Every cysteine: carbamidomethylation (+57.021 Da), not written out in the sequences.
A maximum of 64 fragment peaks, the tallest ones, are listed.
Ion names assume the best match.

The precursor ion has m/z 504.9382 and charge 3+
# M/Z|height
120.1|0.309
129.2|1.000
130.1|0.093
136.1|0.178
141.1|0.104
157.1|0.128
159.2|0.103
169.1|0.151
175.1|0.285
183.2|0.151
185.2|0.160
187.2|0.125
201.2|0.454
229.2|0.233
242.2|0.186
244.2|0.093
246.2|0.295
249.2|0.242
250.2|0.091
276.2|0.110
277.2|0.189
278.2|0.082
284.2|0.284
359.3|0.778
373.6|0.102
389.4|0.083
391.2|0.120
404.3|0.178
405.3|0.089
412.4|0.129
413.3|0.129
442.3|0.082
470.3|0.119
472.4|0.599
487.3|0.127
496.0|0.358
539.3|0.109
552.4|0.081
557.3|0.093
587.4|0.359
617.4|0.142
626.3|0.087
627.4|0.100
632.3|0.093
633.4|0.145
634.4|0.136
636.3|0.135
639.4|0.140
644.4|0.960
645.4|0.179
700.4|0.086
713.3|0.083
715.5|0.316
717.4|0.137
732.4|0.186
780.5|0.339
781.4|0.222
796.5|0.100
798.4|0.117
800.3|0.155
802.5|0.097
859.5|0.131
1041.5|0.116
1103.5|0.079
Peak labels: 175.1 is y1 | 246.2 is y2 | 359.3 is y3 | 472.4 is y4 | 587.4 is y5 | 644.4 is y6 | 715.5 is y7 | 802.5 is y8 | 859.5 is y9 | 1103.5 is y11 | 552.4 is y11++ | 700.4 is y14++ | 242.2 is b2 | 798.4 is b8 | 1041.5 is b11 | 157.1 is y1-H2O | 780.5 is b8-H2O | 627.4 is y6-NH3 or y13-H2O++ | 636.3 is y13++ or b6-H2O | 645.4 is y6 isotope | 781.4 is b8-H2O isotope
Shortlist:
  IKPADEGSAGDIIAR | 0.99
Formula: C64H109N19O23; Mass error: -1.1 ppm; Bonds covered: 12 of 14; Observed mass: 1511.793 Da; Termini: one end was not made by the enzyme; Residues the ladder does not order: P3-A4, D5-E6

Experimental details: Proteins were cut into peptides with trypsin. MS used: Orbitrap Fusion Lumos. Fragment m/z values are accurate only to about 0.5.